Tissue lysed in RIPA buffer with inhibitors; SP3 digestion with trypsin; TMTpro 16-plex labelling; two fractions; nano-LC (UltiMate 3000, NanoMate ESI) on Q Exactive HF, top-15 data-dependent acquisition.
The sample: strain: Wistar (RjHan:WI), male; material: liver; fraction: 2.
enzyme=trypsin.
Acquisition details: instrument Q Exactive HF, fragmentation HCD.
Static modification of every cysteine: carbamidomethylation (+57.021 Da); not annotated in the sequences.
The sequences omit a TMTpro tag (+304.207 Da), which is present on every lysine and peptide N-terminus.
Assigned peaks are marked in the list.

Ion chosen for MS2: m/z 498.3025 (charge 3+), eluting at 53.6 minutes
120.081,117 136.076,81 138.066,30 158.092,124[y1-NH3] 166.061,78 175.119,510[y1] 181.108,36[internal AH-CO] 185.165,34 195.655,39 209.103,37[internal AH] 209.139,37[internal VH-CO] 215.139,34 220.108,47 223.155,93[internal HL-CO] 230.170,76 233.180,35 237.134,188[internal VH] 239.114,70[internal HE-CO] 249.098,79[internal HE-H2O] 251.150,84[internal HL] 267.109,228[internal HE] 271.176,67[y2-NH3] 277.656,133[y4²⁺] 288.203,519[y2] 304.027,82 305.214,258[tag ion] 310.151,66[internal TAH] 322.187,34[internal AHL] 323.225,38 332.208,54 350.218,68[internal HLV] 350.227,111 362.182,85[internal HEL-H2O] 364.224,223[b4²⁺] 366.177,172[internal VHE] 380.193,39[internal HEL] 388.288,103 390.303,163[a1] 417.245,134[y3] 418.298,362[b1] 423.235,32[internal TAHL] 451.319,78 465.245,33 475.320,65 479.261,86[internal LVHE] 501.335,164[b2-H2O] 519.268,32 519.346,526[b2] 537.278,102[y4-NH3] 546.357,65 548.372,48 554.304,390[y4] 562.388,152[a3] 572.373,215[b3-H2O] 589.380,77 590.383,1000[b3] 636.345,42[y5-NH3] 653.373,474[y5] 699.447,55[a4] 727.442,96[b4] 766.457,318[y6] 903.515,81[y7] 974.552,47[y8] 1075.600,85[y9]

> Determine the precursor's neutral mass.
1491.886 Da; that is (m/z − 1.00728) times 3.

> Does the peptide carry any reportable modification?
No, none to report.

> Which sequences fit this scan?
ITAHLVHELR
Estimated probability: 99%